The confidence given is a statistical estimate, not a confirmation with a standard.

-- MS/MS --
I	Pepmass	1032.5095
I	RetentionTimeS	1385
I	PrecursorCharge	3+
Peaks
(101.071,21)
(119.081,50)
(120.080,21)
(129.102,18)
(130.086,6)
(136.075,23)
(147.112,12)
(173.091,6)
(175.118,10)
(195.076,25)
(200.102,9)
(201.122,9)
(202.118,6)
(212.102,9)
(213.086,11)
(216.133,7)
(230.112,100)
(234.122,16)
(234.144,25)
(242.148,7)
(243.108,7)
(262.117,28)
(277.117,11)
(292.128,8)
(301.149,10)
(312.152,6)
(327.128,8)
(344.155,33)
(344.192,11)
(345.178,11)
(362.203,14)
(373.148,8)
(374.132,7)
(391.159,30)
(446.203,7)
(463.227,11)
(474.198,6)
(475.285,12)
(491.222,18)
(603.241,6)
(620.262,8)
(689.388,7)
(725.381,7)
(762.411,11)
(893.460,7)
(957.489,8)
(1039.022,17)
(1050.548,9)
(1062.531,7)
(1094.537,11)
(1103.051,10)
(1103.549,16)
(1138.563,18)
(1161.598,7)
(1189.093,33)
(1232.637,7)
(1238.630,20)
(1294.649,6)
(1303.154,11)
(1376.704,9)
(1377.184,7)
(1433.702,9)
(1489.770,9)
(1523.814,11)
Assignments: 230.11 = b2+ | 344.16 = b3+ | 1189.09 = y20++ | 391.16 = NFE internal | 262.12 = NF internal | 234.14 = y2+ | 136.08 = immonium Y | 120.08 = immonium F | 101.07 = immonium Q | 1238.63 = y21++ | 129.10 = y1-H2O+ | 1138.56 = y19++ | 491.22 = b4+ | 1039.02 = y17++ | 234.12 = NF-CO internal | 1103.55 = y18++ isotope | 362.20 = y3+ | 147.11 = y1+ | 475.29 = y4+ | 213.09 = b2-NH3+ | 1523.81 = y13+ | 1303.15 = y22++ | 345.18 = y3-NH3+ | 463.23 = a4+ | 277.12 = FE internal | 344.19 = y3-H2O+ | 1094.54 = y18-NH3++ | 762.41 = y13++ | 1103.05 = y18++ | 301.15 = TAQ internal | 212.10 = b2-H2O+ | 201.12 = VT internal | 1050.55 = y9+ | 200.10 = AQ internal | 1433.70 = y24++ | 373.15 = NFE-H2O internal | 292.13 = QY internal | 620.26 = b5+ | 327.13 = b3-NH3+ | 957.49 = y16++ | 725.38 = y6+ | 216.13 = y2-H2O+ | 243.11 = QN internal | 893.46 = y15++ | 242.15 = LQ internal | 1294.65 = y22-NH3++ | 202.12 = a2+ | 603.24 = b5-NH3+ | 130.09 = y1-NH3+ | 173.09 = y3-NH3++ | 474.20 = b4-NH3+
Peptide candidates:
1) TQNFEVTAQYQFDFGLRPEVSYLQSK (0.99)
Mods: none
Monoisotopic mass: 3094.5036 Da
Precursor mass error: +1.0 ppm
Order not shown by the fragments: T1-Q2, F12-D13, F14-R17, P18-V20, S21-Y22

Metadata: Cleaved with trypsin. Instrument: Q Exactive HF; fragmentation: HCD.